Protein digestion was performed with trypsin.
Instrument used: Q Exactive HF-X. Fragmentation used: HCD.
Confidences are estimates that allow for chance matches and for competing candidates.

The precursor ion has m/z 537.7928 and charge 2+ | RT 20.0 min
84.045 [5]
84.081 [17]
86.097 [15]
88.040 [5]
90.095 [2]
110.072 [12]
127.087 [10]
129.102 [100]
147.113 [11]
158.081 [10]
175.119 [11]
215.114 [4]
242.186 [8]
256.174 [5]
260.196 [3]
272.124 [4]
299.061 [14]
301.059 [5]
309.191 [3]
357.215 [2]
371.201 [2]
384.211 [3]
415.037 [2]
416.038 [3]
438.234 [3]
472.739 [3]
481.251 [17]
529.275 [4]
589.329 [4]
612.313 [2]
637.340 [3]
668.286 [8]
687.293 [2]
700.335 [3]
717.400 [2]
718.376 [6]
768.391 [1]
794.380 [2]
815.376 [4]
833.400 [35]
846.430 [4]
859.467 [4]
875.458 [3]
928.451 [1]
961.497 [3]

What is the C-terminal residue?
It is lysine (K).

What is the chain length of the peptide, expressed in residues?
It has 9 residues.

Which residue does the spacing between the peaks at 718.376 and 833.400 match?
Spacing 115.024 -> aspartate (D), residue mass 115.027.

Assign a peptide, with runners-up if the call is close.
LKDENSQLK
Match confidence: 99%

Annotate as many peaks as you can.
147.113 y1 +K | 260.196 y2 +L | 589.329 y5 +NSQ | 718.376 y6 +E | 833.400 y7 +D | 961.497 y8 +K | 481.251 y8(2+) | 242.186 b2 +LK | 357.215 b3 +D | 129.102 y1-18 | 472.739 y8-17(2+) | 529.275 precursor-17(2+) | 84.045 immonium E-18 | 84.081 immonium K-17 | 86.097 immonium L/I | 88.040 immonium D

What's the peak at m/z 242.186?
Peak m/z 242.186 -> b2: the first 2 residues (LK), charge 1+.